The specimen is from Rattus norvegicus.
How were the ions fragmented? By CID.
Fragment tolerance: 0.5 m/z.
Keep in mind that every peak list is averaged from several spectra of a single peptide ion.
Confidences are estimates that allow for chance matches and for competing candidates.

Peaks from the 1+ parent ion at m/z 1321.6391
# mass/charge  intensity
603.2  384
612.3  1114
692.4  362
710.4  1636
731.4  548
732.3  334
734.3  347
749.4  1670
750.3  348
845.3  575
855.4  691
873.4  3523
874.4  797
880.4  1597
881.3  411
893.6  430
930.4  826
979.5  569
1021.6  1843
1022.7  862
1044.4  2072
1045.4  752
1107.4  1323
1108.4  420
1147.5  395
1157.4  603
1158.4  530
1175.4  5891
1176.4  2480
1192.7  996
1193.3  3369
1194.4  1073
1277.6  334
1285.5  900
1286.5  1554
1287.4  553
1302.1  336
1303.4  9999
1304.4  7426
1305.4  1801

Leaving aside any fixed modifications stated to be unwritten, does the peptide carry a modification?
No, none.

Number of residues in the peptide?
12 residues.

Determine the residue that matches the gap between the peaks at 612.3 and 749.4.
The gap amounts to 137.1; the matching residue is histidine (H) at residue mass 137.1.

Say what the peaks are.
612.3 is y5+, 692.4 is b7-H2O+, 710.4 is b7+, 749.4 is y6+, 750.3 is y6+ isotope, 855.4 is b8-H2O+, 873.4 is b8+, 874.4 is b8+ isotope, 880.4 is y7+, 881.3 is y7+ isotope, 930.4 is b9+, 1044.4 is b10+, 1045.4 is b10+ isotope, 1107.4 is y10+, 1108.4 is y10+ isotope, 1175.4 is b11+, 1176.4 is b11+ isotope, 1303.4 is precursor-H2O+

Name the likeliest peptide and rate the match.
LTGAVMHYGNMK (0.99)

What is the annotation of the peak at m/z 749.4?
m/z 749.4 is identified as y6+, representing the last 6 residues (HYGNMK), charge 1+.

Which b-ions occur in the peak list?
b7, b8, b9, b10 and b11.